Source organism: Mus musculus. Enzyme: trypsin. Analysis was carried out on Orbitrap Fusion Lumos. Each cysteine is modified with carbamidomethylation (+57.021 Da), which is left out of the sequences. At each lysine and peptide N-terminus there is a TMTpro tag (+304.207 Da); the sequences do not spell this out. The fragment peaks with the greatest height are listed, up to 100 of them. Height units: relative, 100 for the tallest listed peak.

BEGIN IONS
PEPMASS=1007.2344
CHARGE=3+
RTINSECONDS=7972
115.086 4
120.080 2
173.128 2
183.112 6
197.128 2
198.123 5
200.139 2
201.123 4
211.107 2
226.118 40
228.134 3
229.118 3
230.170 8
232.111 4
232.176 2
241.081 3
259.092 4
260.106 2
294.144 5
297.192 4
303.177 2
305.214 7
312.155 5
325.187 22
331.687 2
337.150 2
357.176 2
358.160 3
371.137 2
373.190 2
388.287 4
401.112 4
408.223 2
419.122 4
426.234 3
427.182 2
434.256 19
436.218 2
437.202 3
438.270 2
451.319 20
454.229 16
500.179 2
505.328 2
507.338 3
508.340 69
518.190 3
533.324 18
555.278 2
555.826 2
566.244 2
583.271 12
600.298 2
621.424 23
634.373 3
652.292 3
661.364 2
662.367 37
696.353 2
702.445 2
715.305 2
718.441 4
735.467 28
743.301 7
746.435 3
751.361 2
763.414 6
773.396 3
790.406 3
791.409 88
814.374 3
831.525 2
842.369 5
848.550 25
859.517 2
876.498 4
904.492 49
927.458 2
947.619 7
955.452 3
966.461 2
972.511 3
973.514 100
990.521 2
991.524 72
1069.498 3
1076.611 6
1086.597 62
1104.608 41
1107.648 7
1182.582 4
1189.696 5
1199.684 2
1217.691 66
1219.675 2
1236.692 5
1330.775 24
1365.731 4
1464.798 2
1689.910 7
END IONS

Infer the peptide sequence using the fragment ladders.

A neutral mass of 3018.681 Da follows from the precursor at m/z 1007.2344 with charge 3+.

y-ion ladder, read starting at the C-terminus, from H2O plus a proton (19.018):
y1 451.319: +432.301 = K(+304.21)
y2 508.340: +57.021 = G
y3 621.424: +113.084 = L/I
y4 735.467: +114.043 = N
y5 848.550: +113.083 = L/I
y6 947.619: +99.069 = V
y7 1107.648: +160.029 = C(+57.02)
y8 1236.692: +129.044 = E
y9 1365.731: +129.039 = E
y10 1464.798: +99.067 = V
y12 1689.910: +225.112 = a gap (could be P + Q, in either order)
From the end of the y ladder to the whole peptide (MH+): 1329.78 = a stretch that the mass alone does not identify

b ladder, read from the N-terminal end, beginning with a proton (1.007):
b1 434.256: +433.249 = E with the terminal +304.21
b2 533.324: +99.068 = V
b3 662.367: +129.043 = E
b4 791.409: +129.042 = E
b5 904.492: +113.083 = L/I
b6 991.524: +87.032 = S
b7 1104.608: +113.084 = L/I
b8 1217.691: +113.083 = L/I
b9 1330.775: +113.084 = L/I

Reading, N- to C-terminus: EVEELSLLL(225.112 Da)VEECVLNLGK (unresolved stretches are given as masses). Read L as L or I.

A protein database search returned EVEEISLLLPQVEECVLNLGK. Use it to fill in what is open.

225.112: PQ, 225.111 by calculation
Total: 3018.681 Da calculated, 3018.681 Da from the precursor.

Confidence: 99%
Assignments: 173.128 internal IS-CO, 183.112 internal IS-H2O, 198.123 internal PQ-CO, 200.139 internal QV-CO, 201.123 internal IS, 211.107 internal VE-H2O, 226.118 internal PQ, 228.134 internal QV, 229.118 internal VE, 232.111 internal CV-CO, 241.081 internal EE-H2O, 259.092 internal EE, 260.106 internal CV, 305.214 tag ion, 325.187 internal PQV, 357.176 internal QVE, 358.160 internal VEE, 373.190 internal CVL, 401.112 internal EEC-H2O, 419.122 internal EEC, 434.256 b1, 438.270 internal LPQV, 451.319 y1, 454.229 internal PQVE, 505.328 a2, 508.340 y2, 518.190 internal VEEC, 533.324 b2, 583.271 internal PQVEE, 621.424 y3, 634.373 a3, 662.367 b3, 718.441 y4-NH3, 735.467 y4, 743.301 internal PQVEEC, 763.414 a4, 773.396 b4-H2O, 791.409 b4, 831.525 y5-NH3, 848.550 y5, 876.498 a5, 904.492 b5, 947.619 y6, 973.514 b6-H2O, 991.524 b6, 1076.611 a7, 1086.597 b7-H2O, 1104.608 b7, 1107.648 y7, 1189.696 a8, 1199.684 b8-H2O, 1217.691 b8, 1219.675 y8-NH3, 1236.692 y8, 1330.775 b9, 1365.731 y9, 1464.798 y10, 1689.910 y12